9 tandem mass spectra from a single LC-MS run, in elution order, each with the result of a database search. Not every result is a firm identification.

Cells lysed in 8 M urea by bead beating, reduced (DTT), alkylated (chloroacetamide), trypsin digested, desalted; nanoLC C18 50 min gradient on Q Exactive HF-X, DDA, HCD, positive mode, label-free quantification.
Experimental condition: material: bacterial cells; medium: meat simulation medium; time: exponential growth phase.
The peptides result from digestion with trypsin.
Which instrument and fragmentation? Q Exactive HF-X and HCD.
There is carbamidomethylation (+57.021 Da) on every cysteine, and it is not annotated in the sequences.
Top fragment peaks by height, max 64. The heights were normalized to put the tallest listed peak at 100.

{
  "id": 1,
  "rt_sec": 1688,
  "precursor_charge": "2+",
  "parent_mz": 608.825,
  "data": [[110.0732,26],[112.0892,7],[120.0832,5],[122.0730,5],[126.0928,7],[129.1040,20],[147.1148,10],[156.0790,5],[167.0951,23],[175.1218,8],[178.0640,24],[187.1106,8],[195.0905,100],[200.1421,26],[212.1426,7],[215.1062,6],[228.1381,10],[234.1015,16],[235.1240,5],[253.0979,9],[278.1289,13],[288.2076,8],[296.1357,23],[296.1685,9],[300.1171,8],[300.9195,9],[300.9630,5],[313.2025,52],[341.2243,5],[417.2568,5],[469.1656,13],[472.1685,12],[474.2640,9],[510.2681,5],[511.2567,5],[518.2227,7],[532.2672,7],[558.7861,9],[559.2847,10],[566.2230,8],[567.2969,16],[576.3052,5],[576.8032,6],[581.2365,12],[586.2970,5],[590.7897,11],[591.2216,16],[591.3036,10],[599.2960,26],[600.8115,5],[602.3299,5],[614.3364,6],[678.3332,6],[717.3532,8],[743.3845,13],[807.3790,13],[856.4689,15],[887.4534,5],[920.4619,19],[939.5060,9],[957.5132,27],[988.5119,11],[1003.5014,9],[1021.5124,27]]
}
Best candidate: no peptide assigned

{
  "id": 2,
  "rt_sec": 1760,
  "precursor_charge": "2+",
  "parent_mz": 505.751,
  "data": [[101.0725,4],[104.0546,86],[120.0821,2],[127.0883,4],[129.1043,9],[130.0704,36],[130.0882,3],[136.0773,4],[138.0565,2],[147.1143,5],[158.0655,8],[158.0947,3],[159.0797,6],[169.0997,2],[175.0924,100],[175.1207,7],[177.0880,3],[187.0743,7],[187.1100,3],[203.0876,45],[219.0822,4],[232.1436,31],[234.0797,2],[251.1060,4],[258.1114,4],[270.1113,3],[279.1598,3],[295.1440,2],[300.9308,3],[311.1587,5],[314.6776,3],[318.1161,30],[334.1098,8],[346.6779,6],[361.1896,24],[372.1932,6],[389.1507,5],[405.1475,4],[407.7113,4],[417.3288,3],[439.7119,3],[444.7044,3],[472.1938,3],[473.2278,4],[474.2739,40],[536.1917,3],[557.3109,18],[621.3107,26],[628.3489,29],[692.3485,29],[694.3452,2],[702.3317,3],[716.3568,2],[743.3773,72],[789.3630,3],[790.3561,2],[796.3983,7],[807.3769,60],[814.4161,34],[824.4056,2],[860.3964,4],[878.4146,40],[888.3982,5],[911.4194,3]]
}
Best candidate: no confident match

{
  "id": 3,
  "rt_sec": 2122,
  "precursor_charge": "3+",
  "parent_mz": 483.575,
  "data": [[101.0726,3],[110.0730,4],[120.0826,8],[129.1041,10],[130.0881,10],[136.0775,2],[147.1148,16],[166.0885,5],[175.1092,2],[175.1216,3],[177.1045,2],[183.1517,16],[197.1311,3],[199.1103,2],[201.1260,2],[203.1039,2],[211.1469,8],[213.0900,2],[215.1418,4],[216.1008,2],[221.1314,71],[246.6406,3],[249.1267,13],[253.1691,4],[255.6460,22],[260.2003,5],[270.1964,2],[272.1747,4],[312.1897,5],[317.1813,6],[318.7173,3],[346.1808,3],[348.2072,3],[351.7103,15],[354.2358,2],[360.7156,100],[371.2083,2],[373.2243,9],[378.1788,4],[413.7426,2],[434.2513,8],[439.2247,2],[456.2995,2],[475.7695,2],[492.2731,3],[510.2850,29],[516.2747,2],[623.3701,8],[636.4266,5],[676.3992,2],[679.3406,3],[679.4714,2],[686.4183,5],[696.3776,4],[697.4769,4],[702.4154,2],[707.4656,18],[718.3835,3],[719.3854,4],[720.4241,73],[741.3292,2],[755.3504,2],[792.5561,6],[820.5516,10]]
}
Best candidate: ELSQNPTYGFHR
Certainty: 25%
Labelled peaks: 110.0730 is imm H; 120.0826 is imm F; 136.0775 is imm Y; 175.1216 is y1; 215.1418 is a2; 439.2247 is y7^2; 516.2747 is y4; 679.3406 is y5

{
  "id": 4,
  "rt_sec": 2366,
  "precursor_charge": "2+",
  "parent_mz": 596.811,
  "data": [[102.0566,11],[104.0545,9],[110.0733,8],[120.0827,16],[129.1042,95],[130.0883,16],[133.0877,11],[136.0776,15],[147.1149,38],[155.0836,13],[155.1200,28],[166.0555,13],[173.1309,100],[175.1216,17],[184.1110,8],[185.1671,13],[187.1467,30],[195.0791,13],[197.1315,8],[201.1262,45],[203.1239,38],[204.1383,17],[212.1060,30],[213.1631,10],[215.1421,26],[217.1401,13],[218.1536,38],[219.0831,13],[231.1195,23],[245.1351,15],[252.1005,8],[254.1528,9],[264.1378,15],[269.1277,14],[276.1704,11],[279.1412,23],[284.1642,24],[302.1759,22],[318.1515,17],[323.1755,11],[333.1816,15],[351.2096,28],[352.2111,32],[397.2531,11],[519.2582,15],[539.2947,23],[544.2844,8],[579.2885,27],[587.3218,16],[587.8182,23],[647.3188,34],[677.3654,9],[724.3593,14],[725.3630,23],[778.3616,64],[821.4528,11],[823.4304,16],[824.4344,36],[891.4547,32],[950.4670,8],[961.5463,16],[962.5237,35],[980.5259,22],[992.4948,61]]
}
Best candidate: SITLMQNETR
Certainty: 98%
Calculated mass: 1191.5918 Da; Cleavages seen: 7 of 9; From protein: histidine kinase (RAK27_01160, A0AAW9JX31)
Labelled peaks: 102.0566 is imm E; 104.0545 is imm M; 173.1309 is a2; 175.1216 is y1; 201.1262 is b2; 276.1704 is y2; 284.1642 is b3-H2O; 302.1759 is b3; 397.2531 is b4-H2O; 519.2582 is y4; 544.2844 is y9-H2O^2; 647.3188 is y5; 778.3616 is y6; 891.4547 is y7; 992.4948 is y8
Likely co-fragmented peptide: NPGVVEYVDAK [z=2] - 147.1149 is y1; 212.1060 is b2; 218.1536 is y2; 269.1277 is b3; 333.1816 is y3; 724.3593 is y6; 823.4304 is y7

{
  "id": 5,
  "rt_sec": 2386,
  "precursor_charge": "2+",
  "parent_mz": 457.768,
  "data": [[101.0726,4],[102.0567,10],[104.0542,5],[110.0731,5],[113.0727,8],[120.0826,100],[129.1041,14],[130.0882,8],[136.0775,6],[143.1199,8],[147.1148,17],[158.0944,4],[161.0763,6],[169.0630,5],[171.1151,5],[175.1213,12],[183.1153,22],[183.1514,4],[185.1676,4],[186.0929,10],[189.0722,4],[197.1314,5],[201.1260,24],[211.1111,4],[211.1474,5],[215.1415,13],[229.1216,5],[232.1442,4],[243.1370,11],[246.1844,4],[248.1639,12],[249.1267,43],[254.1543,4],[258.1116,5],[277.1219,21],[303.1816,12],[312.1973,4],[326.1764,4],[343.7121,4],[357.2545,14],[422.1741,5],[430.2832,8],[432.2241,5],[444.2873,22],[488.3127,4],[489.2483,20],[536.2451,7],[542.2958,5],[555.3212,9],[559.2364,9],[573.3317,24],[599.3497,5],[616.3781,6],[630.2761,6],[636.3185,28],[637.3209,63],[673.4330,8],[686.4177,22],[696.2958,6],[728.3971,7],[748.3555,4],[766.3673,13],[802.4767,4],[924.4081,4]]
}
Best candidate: EVIESPLK
Certainty: 90%
Calculated mass: 913.5120 Da; Cleavages seen: 5 of 7; From protein: PTS system sucrose-specific EIIBCA component (RAK27_10080, A0AAW9JWL4)
Labelled peaks: 102.0567 is a1; 129.1041 is y1-H2O; 130.0882 is y1-NH3; 147.1148 is y1; 201.1260 is a2; 211.1111 is b2-H2O; 229.1216 is b2; 343.7121 is y6^2; 357.2545 is y3; 444.2873 is y4; 555.3212 is y5-H2O; 573.3317 is y5; 686.4177 is y6
Likely co-fragmented peptide: FEFGEAGR [z=2] - 175.1213 is y1; 232.1442 is y2; 277.1219 is b2; 303.1816 is y3; 432.2241 is y4; 489.2483 is y5; 636.3185 is y6

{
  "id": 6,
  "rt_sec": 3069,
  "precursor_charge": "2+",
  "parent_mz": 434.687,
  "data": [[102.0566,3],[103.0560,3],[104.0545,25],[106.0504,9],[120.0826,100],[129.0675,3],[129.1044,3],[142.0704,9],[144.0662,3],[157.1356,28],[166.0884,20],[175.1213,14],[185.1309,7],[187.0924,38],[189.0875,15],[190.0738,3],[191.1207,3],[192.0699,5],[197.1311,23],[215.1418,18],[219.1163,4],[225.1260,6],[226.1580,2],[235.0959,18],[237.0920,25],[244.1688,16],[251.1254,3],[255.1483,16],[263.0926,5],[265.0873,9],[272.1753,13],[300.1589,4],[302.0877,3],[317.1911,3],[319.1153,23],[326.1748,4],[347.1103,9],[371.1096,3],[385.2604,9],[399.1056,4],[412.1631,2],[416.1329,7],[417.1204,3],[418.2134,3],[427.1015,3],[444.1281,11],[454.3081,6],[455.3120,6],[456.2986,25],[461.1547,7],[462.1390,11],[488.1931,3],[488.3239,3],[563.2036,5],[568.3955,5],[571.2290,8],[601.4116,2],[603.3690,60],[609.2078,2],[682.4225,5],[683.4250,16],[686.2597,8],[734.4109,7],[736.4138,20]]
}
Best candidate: none found

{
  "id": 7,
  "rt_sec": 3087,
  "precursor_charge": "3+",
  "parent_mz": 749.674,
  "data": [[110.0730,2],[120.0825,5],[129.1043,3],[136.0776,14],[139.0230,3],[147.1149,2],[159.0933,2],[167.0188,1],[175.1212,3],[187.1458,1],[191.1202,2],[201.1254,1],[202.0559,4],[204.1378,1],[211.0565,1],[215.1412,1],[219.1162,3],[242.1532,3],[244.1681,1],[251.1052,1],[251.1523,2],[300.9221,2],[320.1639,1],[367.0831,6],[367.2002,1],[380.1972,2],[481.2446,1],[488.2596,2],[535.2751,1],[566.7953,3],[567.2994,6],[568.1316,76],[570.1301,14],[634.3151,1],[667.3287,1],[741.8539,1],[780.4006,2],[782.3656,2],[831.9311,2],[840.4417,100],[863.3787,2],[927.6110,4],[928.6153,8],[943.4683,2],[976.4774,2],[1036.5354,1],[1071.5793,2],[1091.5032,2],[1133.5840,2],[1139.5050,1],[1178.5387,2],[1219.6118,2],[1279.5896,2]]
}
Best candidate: none found

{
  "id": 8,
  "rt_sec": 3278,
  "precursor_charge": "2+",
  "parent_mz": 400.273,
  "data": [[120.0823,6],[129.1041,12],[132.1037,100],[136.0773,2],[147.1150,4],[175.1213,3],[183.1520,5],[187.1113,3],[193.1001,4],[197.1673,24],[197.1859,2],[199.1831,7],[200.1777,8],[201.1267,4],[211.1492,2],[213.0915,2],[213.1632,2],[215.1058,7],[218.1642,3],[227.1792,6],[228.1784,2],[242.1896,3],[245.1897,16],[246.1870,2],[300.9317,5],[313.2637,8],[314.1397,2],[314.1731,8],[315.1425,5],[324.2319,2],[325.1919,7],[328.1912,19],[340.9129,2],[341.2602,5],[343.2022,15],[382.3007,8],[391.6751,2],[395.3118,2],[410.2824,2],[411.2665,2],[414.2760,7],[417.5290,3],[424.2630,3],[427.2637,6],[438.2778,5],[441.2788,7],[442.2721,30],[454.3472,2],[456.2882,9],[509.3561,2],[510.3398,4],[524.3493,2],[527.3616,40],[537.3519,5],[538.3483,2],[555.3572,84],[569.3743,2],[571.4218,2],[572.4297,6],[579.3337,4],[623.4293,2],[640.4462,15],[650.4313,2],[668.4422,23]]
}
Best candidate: no peptide assigned

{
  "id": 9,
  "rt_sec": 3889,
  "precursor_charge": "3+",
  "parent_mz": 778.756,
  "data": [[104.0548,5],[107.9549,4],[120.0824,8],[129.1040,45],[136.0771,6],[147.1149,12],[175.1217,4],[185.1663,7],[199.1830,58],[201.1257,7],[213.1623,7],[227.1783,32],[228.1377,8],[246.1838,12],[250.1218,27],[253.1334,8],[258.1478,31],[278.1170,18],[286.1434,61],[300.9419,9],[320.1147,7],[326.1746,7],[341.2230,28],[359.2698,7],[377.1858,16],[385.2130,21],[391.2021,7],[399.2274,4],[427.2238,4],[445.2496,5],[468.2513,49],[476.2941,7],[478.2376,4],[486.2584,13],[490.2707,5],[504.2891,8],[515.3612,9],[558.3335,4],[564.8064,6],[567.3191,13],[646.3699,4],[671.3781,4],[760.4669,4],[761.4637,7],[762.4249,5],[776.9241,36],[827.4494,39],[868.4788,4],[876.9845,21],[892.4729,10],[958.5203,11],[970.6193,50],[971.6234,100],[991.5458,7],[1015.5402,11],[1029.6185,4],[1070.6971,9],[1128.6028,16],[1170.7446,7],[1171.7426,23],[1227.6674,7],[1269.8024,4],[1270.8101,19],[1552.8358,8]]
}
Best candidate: no reliable match